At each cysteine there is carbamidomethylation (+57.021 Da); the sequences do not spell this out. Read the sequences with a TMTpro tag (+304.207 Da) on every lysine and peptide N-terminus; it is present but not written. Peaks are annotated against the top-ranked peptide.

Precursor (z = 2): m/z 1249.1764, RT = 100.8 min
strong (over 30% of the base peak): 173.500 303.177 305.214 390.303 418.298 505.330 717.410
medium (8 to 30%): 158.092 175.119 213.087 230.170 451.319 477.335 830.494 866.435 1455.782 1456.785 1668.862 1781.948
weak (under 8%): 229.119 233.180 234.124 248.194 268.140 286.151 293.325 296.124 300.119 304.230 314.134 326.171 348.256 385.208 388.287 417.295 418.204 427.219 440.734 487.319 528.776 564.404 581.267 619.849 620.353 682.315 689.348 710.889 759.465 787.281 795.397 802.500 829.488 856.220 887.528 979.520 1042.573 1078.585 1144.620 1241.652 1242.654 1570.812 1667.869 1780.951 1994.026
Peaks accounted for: y1-NH3 158.092 | y1 175.119 | int PD 213.087 | int DL 229.119 | y3-NH3 286.151 | int PDT-H2O 296.124 | int SPD 300.119 | y3 303.177 | cleaved tag 305.214 | int PDT 314.134 | int PDL 326.171 | a1 390.303 | y4 418.204 | b1 418.298 | int LPDT 427.219 | a2 477.335 | b2-H2O 487.319 | b2 505.330 | y5 581.267 | y6 682.315 | int PDTIYV 689.348 | b4 717.410 | y7 795.397 | a5 802.500 | b5 830.494 | y8 866.435 | y9 979.520 | b7 1042.573 | y10 1078.585 | y11 1241.652 | y11 iso1 1242.654 | y13 1455.782 | y14 1570.812 | y15 1667.869 | y16 1780.951
Candidate: ISPDLPDTIYVLALTYDGAR (0.99)
Modifications: only the fixed ones
Molecular formula: C108[13C]7H182N24[15N]2O35
Calculated monoisotopic mass: 2496.3436 Da
Intensity explained: 74%
From protein: Prosaposin receptor GPR37 (Gpr37, Q9QYC6)
Protein positions: 413-432
Measured neutral mass: 2496.338 Da
Order taken from the database: P3-D4, T8-I9, G18-A19

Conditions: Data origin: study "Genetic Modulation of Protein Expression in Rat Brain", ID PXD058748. The sample material stems from Rattus norvegicus. The sample: material: whole brain. Digest: trypsin. Which instrument and fragmentation? Orbitrap Fusion and HCD.